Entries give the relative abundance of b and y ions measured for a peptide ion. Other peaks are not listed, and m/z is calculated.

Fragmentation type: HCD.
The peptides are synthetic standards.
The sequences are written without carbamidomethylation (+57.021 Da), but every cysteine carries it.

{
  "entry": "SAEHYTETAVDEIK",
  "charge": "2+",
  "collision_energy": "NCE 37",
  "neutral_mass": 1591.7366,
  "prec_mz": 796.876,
  "Mz": [147.113, 159.076, 260.197, 288.119, 389.239, 425.178, 460.193, 495.712, 504.266, 588.241, 603.335, 653.320, 667.281, 674.372, 689.289, 717.841, 775.420, 818.332, 904.462, 919.379, 990.416, 1005.510, 1089.485, 1168.573, 1204.512, 1305.632, 1333.554],
  "height": [85, 21, 63, 6, 18, 100, 7, 5, 43, 57, 19, 14, 1, 12, 25, 2, 17, 27, 11, 25, 34, 38, 12, 35, 25, 6, 15],
  "annotation": ["y1", "b2", "y2", "b3", "y3", "b4", "b8^2", "b9^2", "y4", "b5", "y5", "y11^2", "b12^2", "y6", "b6", "y12^2", "y7", "b7", "y8", "b8", "b9", "y9", "b10", "y10", "b11", "y11", "b12"]
}

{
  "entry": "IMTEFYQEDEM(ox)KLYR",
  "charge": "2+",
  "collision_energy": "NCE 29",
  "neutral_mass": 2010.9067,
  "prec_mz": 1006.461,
  "Mz": [175.119, 245.132, 346.180, 475.222, 769.353, 833.875, 884.398, 949.919, 970.466, 1099.509, 1227.567, 1390.631],
  "height": [32, 51, 28, 32, 34, 34, 100, 27, 39, 65, 68, 78],
  "annotation": ["y1", "b2", "b3", "b4", "y11^2", "y12^2", "y13^2", "y14^2", "y7", "y8", "y9", "y10"]
}

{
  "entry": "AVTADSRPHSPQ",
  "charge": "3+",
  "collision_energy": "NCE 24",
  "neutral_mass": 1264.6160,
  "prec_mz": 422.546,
  "Mz": [147.076, 171.113, 244.129, 272.160, 331.161, 404.707, 458.225, 462.220, 468.238, 497.739, 511.754, 548.263, 560.281, 565.273, 597.797, 721.374, 808.406, 923.433, 994.470],
  "height": [2, 15, 19, 1, 5, 10, 1, 3, 1, 9, 1, 100, 1, 3, 4, 1, 1, 2, 1],
  "annotation": ["y1", "b2", "y2", "b3", "y3", "y7^2", "b5", "y8^2", "b9^2", "y9^2", "b10^2", "y10^2", "b11^2", "y5", "y11^2", "y6", "y7", "y8", "y9"]
}

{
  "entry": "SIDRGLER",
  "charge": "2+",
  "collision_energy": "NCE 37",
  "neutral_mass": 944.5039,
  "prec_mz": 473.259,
  "Mz": [175.119, 201.123, 304.162, 315.688, 316.150, 373.201, 417.246, 429.743, 472.251, 474.267, 529.273, 642.357, 771.400],
  "height": [100, 14, 8, 55, 3, 6, 4, 3, 10, 36, 6, 16, 31],
  "annotation": ["y1", "b2", "y2", "y5^2", "b3", "y6^2", "y3", "y7^2", "b4", "y4", "b5", "b6", "b7"]
}

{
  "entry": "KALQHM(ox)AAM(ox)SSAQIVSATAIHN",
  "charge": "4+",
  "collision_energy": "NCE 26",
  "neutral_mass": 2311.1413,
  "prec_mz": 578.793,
  "Mz": [133.061, 270.120, 357.182, 383.204, 406.717, 420.534, 434.229, 454.241, 463.220, 500.915, 507.747, 527.288, 533.938, 551.263, 555.289, 562.948, 594.779, 626.326, 630.297, 694.326, 713.358, 727.370, 750.869, 800.403, 812.426, 925.510],
  "height": [13, 13, 2, 5, 4, 2, 1, 6, 4, 3, 2, 2, 2, 57, 16, 7, 7, 13, 15, 100, 51, 3, 50, 7, 14, 2],
  "annotation": ["y1", "y2", "y7^2", "y3", "y8^2", "b12^3", "b8^2", "y4", "b13^3", "b14^3", "b9^2", "y10^2", "b15^3", "b10^2", "y5", "b16^3", "b11^2", "y6", "b12^2", "b13^2", "y7", "b21^3", "b14^2", "b15^2", "y8", "y9"]
}

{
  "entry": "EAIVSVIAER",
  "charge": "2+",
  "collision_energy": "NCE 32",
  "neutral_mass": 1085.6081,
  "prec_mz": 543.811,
  "Mz": [175.119, 201.087, 294.179, 304.162, 314.171, 375.199, 387.229, 413.239, 488.283, 500.271, 587.351, 599.340, 674.383, 773.452, 886.536, 957.573],
  "height": [6, 32, 1, 2, 16, 11, 1, 2, 24, 1, 19, 1, 100, 61, 13, 1],
  "annotation": ["y1", "b2", "y5^2", "y2", "b3", "y3", "y7^2", "b4", "y4", "b5", "y5", "b6", "y6", "y7", "y8", "y9"]
}

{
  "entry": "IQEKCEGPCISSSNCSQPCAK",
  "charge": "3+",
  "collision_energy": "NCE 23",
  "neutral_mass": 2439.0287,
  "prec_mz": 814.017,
  "Mz": [147.113, 218.150, 242.150, 371.193, 378.181, 425.681, 471.721, 475.233, 482.702, 499.287, 526.218, 551.736, 569.734, 603.292, 608.278, 613.250, 651.794, 659.318, 669.792, 690.324, 695.310, 738.827, 788.361, 795.848, 798.334, 826.845, 845.382, 850.355, 875.863, 919.379, 942.435, 964.398, 971.382, 983.409, 1035.429, 1051.430, 1099.950, 1102.466, 1111.950, 1138.462, 1163.980, 1215.550, 1225.494, 1302.582, 1338.578, 1498.608],
  "height": [5, 7, 25, 9, 3, 3, 4, 100, 6, 2, 3, 36, 5, 8, 25, 5, 18, 5, 4, 20, 4, 3, 15, 7, 12, 10, 15, 19, 11, 4, 2, 22, 4, 26, 8, 33, 38, 12, 3, 33, 7, 15, 64, 6, 7, 3],
  "annotation": ["y1", "y2", "b2", "b3", "y3", "y7^2", "b8^2", "y4", "y8^2", "b4", "y9^2", "b9^2", "y10^2", "y5", "b10^2", "y11^2", "b11^2", "b5", "y12^2", "y6", "b12^2", "b13^2", "b6", "b14^2", "y14^2", "y15^2", "b7", "y7", "b15^2", "b16^2", "b8", "y8", "y17^2", "b17^2", "y18^2", "y9", "y19^2", "b9", "b19^2", "y10", "y20^2", "b10", "y11", "b11", "y12", "y13"]
}

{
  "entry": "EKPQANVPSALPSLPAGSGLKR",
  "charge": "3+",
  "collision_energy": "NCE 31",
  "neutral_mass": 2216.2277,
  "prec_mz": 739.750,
  "Mz": [175.119, 258.145, 309.190, 344.709, 355.198, 393.235, 432.732, 449.777, 473.319, 476.248, 483.256, 511.767, 541.819, 560.352, 568.309, 598.362, 616.835, 617.373, 668.336, 688.410, 725.922, 767.405, 785.463, 864.457, 898.547, 951.489, 980.552, 985.579, 1022.527, 1082.632, 1135.611, 1195.716, 1266.753, 1319.695, 1353.785, 1432.779, 1450.838],
  "height": [5, 1, 1, 1, 1, 31, 1, 6, 1, 2, 2, 5, 23, 1, 3, 2, 1, 9, 1, 9, 3, 11, 100, 1, 6, 3, 3, 9, 17, 52, 18, 1, 1, 1, 1, 2, 3],
  "annotation": ["y1", "b2", "y6^2", "y7^2", "b3", "y8^2", "b8^2", "y9^2", "y4", "b9^2", "b4", "b10^2", "y11^2", "y5", "b11^2", "y12^2", "b12^2", "y6", "b6", "y7", "y15^2", "b7", "y8", "b8", "y9", "b9", "y20^2", "y10", "b10", "y11", "b11", "y12", "y13", "b13", "y14", "b14", "y15"]
}

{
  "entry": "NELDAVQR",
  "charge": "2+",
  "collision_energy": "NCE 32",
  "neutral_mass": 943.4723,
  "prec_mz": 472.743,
  "Mz": [175.119, 237.145, 244.093, 294.659, 303.178, 351.201, 357.177, 402.246, 472.204, 473.283, 588.310, 642.309, 701.394, 830.437],
  "height": [21, 1, 59, 1, 24, 1, 13, 25, 1, 79, 100, 1, 81, 5],
  "annotation": ["y1", "y4^2", "b2", "y5^2", "y2", "y6^2", "b3", "y3", "b4", "y4", "y5", "b6", "y6", "y7"]
}